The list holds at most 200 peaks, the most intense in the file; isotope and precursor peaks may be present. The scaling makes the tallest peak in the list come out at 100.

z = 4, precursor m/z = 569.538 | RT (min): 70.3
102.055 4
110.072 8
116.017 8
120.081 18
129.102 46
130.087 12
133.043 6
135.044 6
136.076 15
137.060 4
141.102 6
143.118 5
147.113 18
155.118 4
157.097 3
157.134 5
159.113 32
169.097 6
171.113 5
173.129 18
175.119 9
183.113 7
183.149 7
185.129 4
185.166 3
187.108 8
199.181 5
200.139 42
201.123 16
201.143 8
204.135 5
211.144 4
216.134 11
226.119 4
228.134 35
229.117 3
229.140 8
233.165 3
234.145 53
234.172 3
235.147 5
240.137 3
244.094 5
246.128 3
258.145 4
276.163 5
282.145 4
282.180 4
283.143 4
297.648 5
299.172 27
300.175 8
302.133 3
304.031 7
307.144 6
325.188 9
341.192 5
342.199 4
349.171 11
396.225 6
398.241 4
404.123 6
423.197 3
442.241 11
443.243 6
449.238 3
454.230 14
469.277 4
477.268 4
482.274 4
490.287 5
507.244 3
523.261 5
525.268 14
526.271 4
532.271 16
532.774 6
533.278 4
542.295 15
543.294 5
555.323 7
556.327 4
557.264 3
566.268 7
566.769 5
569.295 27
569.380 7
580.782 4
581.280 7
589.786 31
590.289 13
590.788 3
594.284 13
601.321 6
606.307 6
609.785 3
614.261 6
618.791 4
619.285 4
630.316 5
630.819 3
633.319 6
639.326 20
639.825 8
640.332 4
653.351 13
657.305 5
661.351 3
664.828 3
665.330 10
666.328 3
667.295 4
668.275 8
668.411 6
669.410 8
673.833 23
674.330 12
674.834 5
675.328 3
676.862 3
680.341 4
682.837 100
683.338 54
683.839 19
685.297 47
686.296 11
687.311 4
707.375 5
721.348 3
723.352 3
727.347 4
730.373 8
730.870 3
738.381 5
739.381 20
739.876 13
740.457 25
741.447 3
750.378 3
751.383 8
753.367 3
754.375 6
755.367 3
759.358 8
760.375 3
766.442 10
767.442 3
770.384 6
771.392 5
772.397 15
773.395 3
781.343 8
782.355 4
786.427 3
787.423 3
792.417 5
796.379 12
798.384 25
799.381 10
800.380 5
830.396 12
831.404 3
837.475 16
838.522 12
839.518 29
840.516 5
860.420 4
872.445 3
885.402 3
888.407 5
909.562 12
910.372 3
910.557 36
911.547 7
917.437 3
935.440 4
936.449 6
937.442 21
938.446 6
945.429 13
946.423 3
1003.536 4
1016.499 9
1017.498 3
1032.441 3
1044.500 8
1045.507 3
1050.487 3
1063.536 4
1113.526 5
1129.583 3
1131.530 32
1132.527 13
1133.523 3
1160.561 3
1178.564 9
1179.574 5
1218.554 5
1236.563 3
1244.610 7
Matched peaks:
147.11 → y(1) +K
234.15 → y(2) +S
349.17 → y(3) +D
477.27 → y(4) +K
606.31 → y(5) +E
1063.54 → y(9)
532.27 → y(9)++
1178.56 → y(10) +D
589.79 → y(10)++
639.33 → y(11)++ +V
682.84 → y(12)++ +S
739.38 → y(13)++ +I
169.10 → b(2) +AP
282.18 → b(3) +I
396.23 → b(4) +N
525.27 → b(5) +E
685.30 → b(6) +C[Carbamidomethyl]
798.38 → b(7) +L
129.10 → y(1)-H2O
130.09 → y(1)-NH3
216.13 → y(2)-H2O
860.42 → y(7)-NH3
1160.56 → y(10)-H2O
580.78 → y(10)-H2O++
581.28 → y(10)-NH3++
630.32 → y(11)-H2O++
673.83 → y(12)-H2O++
730.37 → y(13)-H2O++
667.30 → b(6)-H2O
668.28 → b(6)-NH3
141.10 → a(2)
657.31 → a(6)
770.38 → a(7)
302.13 → SVD internal
325.19 → PIN internal
404.12 → NEC[Carbamidomethyl] internal
454.23 → PINE internal
614.26 → PINEC[Carbamidomethyl] internal
727.35 → PINEC[Carbamidomethyl]L internal
102.06 → immonium E
133.04 → immonium C(cam)
235.15 → y(2) isotope
526.27 → b(5) isotope
532.77 → y(9)++ isotope
533.28 → y(9)++ 2nd isotope
590.29 → y(10)++ isotope
590.79 → y(10)++ 2nd isotope
630.82 → y(11)-H2O++ isotope
639.83 → y(11)++ isotope
640.33 → y(11)++ 2nd isotope
674.33 → y(12)-H2O++ isotope
674.83 → y(12)-H2O++ 2nd isotope
683.34 → y(12)++ isotope
683.84 → y(12)++ 2nd isotope
686.30 → b(6) isotope
730.87 → y(13)-H2O++ isotope
739.88 → y(13)++ isotope
771.39 → a(7) isotope
799.38 → b(7) isotope
800.38 → b(7) 2nd isotope
1179.57 → y(10) isotope
Peptide call: APINEC[Carbamidomethyl]LISVDSVRDEKDSK (confident, 99%)
Mods: carbamidomethylation on C6
Molecular formula: C94H159N27O36S
Monoisotopic mass: 2274.1162 Da
Bonds covered: 15 of 19
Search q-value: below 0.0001
From protein: DUF2393 domain-containing protein (HCBAA847_1356, A0AAI8MN66)
Location: 105-124
Protein's organism: Helicobacter cinaedi
Observed mass: 2274.123 Da
Probably co-isolated: NLAVALITHGK/2 at m/z 568.84, with y(2) 204.14, b(2) 228.13, b(3) 299.17, y(3) 341.19, b(4) 398.24, y(4) 442.24, b(5) 469.28, y(5) 555.32, y(6) 668.41

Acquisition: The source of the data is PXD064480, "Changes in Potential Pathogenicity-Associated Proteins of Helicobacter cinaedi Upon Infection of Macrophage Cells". The sample was obtained from Helicobacter cinaedi CCUG 18818 = ATCC BAA-847. Digested with trypsin. Instrument: Q Exactive HF.